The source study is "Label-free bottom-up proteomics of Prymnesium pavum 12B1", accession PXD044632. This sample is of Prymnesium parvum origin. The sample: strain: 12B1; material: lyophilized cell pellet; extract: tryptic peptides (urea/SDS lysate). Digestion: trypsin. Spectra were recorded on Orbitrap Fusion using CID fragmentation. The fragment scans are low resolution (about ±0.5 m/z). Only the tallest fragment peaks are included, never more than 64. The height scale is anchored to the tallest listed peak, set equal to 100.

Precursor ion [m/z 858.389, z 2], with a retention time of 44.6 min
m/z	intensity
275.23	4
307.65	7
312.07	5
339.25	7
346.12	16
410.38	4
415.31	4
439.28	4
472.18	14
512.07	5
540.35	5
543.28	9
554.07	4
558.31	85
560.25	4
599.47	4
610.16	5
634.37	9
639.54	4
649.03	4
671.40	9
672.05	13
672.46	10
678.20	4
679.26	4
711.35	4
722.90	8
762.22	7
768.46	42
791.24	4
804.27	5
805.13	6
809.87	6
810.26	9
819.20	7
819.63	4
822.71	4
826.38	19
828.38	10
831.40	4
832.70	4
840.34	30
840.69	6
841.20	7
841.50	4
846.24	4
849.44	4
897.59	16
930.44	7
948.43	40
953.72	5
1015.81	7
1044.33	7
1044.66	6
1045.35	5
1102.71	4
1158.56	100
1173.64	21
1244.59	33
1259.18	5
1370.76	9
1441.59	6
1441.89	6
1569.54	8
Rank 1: AAEEAAEM[+15.9949]EPLPDAQK 99%
Elemental formula: C71H114N18O29S
Explained intensity: 64%
Protein's organism: Prymnesium parvum
Neutral mass: 1714.763 Da
Peak labels:
y2	275.23
y3	346.12
b5	472.18
y5-H2O	540.35
b6	543.28
y5	558.31
y6	671.40
b7	672.05
y13++	722.90
y7	768.46
b8	819.20
precursor-H2O++	849.44
y8	897.59
b9-H2O	930.44
b9	948.43
y9	1044.66
b11	1158.56
y10	1173.64
y11	1244.59
b13	1370.76
b14	1441.59
b15	1569.54